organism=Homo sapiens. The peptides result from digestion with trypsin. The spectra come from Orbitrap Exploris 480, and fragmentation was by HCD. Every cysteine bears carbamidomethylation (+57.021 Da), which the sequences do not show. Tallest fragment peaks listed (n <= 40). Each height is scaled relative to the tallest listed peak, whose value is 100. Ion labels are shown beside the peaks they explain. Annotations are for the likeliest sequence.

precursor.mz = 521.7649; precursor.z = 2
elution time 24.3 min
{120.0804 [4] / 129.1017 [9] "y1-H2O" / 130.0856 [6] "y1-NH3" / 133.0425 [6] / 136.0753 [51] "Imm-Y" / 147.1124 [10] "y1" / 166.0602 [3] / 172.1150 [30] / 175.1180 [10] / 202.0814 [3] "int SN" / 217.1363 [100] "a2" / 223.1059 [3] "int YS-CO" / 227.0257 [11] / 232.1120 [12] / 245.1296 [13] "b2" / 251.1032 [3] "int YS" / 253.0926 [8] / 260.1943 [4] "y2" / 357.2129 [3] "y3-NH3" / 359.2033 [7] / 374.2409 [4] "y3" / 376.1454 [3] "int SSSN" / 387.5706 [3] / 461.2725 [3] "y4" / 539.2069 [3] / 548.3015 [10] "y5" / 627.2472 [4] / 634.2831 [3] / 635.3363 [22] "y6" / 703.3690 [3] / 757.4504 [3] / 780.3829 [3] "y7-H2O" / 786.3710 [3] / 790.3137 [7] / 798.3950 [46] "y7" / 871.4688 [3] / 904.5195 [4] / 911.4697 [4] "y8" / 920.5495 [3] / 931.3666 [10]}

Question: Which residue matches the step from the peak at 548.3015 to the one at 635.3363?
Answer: The peaks are 87.0348 apart, matching serine (S) with residue mass 87.0320.

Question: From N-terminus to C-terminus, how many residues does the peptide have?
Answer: 9 residues.

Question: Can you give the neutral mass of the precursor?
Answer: Taking the proton mass 1.00728 off the m/z and then multiplying by 2 gives 1041.515 Da.

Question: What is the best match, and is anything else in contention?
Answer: MIYSSSNLK (99%)

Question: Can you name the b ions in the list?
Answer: b2.